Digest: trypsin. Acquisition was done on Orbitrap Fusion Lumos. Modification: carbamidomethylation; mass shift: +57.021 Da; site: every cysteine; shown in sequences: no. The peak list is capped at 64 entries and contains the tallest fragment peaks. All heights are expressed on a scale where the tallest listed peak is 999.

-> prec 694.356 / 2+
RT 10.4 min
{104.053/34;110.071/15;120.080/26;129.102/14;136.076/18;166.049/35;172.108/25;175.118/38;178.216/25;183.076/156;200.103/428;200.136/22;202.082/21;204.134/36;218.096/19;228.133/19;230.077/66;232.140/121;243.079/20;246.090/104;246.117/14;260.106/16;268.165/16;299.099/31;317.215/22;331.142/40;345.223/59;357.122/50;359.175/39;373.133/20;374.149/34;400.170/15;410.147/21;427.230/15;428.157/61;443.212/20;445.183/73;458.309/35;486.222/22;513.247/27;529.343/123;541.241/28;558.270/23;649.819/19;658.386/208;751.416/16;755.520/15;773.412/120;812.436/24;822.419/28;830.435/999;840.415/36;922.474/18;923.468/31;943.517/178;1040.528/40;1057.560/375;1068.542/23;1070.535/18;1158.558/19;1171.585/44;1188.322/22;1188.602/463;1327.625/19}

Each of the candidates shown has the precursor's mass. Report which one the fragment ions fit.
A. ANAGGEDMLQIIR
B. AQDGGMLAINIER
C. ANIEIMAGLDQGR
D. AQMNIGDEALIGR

Choice D, AQMNIGDEALIGR.

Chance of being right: 0.99
Ions assigned: immonium M 104.053, a2 172.108, y1 175.118, b2-NH3 183.076, b2 200.103, MN-CO internal 218.096, NI internal 228.133, y2 232.140, MN internal 246.090, QM internal 260.106, b3 331.142, y3 345.223, MNI internal 359.175, GDEA internal 373.133, QMN internal 374.149, b4-NH3 428.157, b4 445.183, y4 458.309, y5 529.343, b5-NH3 541.241, b5 558.270, y6 658.386, y7 773.412, y8 830.435, y9 943.517, y10-NH3 1040.528, y10 1057.560, y11 1188.602